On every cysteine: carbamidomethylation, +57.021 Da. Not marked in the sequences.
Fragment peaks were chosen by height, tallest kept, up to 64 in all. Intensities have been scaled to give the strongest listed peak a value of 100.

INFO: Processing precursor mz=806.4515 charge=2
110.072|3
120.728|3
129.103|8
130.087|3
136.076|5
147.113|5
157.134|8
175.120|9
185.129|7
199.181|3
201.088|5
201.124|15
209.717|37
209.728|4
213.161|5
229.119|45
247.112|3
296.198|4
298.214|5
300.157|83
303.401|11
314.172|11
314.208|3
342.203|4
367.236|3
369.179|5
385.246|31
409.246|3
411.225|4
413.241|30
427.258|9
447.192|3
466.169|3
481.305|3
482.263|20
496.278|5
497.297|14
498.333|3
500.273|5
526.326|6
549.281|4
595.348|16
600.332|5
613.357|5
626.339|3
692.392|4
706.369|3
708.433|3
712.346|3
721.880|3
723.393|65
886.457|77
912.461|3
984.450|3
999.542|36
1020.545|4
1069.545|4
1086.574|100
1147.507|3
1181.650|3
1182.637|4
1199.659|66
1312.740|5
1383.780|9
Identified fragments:
mz,ion
1086.574,y9
300.157,b3
886.457,y7
1199.659,y10
723.393,y6
229.119,b2
999.542,y8
385.246,a4
413.241,b4
595.348,b6-H2O
201.124,a2
497.297,y4
314.172,int. EAI
175.120,y1
1383.780,y12
427.258,int. EAIL
157.134,int. AI-CO
185.129,int. AI
526.326,b5
1312.740,y11
201.088,int. EA
613.357,b6
136.076,Imm-Y
298.214,int. AIL
500.273,y8++
600.332,y10++
296.198,int. ILS-H2O
1182.637,y10-NH3
549.281,int. PEGHK
692.392,y12++
1069.545,y9-NH3
314.208,int. ILS
1181.650,y10-H2O
708.433,b7-H2O
706.369,y6-NH3
498.333,a5
626.339,y5
110.072,Imm-H
447.192,int. YPEG
First choice: VEAILSIYPEGHKR, 0.99
Modified residues: none | Chemical formula: C73H118N20O21 | Theoretical neutral mass: 1610.8780 Da | Share of listed intensity explained: 83% | Backbone bonds with an ion: 10 of 13 | Protein: GH08937p (ND-24, Q7JYN2) | Protein's organism: Drosophila melanogaster | Observed mass: 1610.888 Da | Stretches of unproven order: V1-E2, G11-K13

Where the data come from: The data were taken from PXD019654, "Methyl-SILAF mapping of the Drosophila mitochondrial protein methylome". The sample analysed here came from Drosophila melanogaster. Digestion protease: trypsin. Spectra were acquired by HCD fragmentation.